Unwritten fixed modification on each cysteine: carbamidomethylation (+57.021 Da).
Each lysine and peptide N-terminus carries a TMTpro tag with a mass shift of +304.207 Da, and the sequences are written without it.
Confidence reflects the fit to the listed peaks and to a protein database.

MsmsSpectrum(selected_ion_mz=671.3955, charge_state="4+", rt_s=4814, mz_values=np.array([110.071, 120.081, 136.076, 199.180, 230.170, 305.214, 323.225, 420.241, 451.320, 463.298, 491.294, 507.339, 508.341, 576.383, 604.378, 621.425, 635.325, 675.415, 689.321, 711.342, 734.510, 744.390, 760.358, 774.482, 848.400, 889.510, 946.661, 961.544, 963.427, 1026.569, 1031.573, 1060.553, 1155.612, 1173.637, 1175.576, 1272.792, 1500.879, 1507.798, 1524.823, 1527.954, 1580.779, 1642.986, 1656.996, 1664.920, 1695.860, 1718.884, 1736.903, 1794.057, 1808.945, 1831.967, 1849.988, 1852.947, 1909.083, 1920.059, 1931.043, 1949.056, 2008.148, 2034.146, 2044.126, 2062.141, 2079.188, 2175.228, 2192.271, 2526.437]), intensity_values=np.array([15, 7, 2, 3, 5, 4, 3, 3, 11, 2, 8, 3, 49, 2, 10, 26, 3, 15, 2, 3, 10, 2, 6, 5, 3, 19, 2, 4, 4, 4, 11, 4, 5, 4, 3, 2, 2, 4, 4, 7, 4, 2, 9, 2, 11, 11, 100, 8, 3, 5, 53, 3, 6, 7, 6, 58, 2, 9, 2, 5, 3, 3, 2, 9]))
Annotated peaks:
110.071 → imm H
305.214 → intact tag
451.320 → y(1)
463.298 → a(1)
491.294 → b(1)
508.341 → y(2)
576.383 → a(2)
604.378 → b(2)
621.425 → y(3)
635.325 → b(8)++
675.415 → b(3)
734.510 → y(4)
774.482 → b(4)
889.510 → b(5)
946.661 → y(6)
1026.569 → b(6)
1031.573 → b(15)++
1155.612 → b(7)
1507.798 → b(10)-NH3
1524.823 → b(10)
1527.954 → y(11)
1656.996 → y(12)
1718.884 → b(12)-H2O
1736.903 → b(12)
1794.057 → y(13)
1831.967 → b(13)-H2O
1849.988 → b(13)
1909.083 → y(14)
1931.043 → b(14)-H2O
1949.056 → b(14)
2008.148 → y(15)
2034.146 → a(15)
2044.126 → b(15)-H2O
2062.141 → b(15)
2079.188 → y(16)
2175.228 → b(16)
2192.271 → y(17)
Plausible peptides:
* WLAVDHENVRPDIVLLGK	confident
Modifications: only the fixed ones
Bond coverage: 15 of 17
Organism: Rattus norvegicus
Stretches of unproven order: V9-R10, P11-D12

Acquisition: Organism: Rattus norvegicus. Protein cleavage by trypsin. Spectrometer: Q Exactive HF.